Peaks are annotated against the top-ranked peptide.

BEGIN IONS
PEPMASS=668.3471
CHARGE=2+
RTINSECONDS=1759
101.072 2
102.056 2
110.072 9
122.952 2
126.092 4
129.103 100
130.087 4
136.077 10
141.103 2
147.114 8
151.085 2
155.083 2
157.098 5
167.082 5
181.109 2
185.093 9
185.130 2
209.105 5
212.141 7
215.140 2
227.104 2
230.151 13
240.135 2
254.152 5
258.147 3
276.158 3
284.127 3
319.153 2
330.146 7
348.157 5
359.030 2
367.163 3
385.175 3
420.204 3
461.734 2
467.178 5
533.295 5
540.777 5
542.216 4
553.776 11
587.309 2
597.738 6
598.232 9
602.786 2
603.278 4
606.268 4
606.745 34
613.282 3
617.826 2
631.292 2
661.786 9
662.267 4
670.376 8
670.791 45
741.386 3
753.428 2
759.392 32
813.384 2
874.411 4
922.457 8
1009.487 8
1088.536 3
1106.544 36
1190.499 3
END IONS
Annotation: y1 +K = 147.11; y2 +E = 276.16; y5 +GTV = 533.30; y7 +PE = 759.39; y8 +Y = 922.46; y8²⁺ = 461.73; y9 +S = 1009.49; y10 +P = 1106.54; y10²⁺ = 553.78; y11²⁺ +K = 617.83; b2 +TK = 230.15; y1-H2O = 129.10; y1-NH3 = 130.09; y2-H2O = 258.15; y7-H2O = 741.39; y10-H2O = 1088.54; b2-H2O = 212.14; int PEG = 284.13; int PSY-H2O = 330.15; int PSY = 348.16; int PEGT = 385.18; imm(E) = 102.06; imm(Y) = 136.08
Candidates, best first:
- TKPSYPEGTVEK 0.99
Theoretical neutral mass: 1334.6718 Da
Taxon: Candida albicans
Observed mass: 1334.680 Da
Order not shown by the fragments: P6-E7, G8-V10

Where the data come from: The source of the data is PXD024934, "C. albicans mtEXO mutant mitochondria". Material from Candida albicans was analysed. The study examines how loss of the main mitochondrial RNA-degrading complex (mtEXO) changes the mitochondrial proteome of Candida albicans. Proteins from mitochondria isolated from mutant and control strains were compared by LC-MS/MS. Sample conditions: material: isolated mitochondria; extract: FASP trypsin digest. Digestion: trypsin. Mass spectrometer LTQ Orbitrap Elite, fragmentation HCD.